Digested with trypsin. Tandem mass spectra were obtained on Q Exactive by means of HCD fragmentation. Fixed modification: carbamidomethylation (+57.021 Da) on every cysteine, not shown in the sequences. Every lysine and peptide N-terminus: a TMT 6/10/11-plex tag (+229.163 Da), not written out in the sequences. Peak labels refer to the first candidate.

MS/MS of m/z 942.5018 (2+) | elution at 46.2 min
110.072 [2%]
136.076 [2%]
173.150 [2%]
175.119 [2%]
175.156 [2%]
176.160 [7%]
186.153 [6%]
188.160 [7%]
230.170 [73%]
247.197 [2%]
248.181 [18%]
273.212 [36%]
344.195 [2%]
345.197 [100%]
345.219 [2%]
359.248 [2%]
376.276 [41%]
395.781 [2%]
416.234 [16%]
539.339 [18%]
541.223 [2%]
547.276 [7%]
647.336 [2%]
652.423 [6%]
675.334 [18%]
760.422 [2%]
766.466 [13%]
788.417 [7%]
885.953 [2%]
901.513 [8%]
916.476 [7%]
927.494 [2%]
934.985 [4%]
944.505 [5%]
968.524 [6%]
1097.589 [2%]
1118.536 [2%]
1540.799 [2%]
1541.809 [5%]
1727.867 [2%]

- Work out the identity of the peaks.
  376.276 = y1 +K, 539.339 = y2 +Y, 652.423 = y3 +L, 766.466 = y4 +N, 968.524 = y6 +SD, 345.197 = b1 +N[Deamidated], 416.234 = b2 +A, 547.276 = b3 +M, 675.334 = b4 +Q, 788.417 = b5 +I, 916.476 = b6 +Q, 1118.536 = b8 +SD, 359.248 = y1-NH3, 647.336 = a4, 760.422 = a5, 136.076 = imm Y, 230.170 = tag ion

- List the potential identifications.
  N[Deamidated]AMQIQSDNLYK (secure)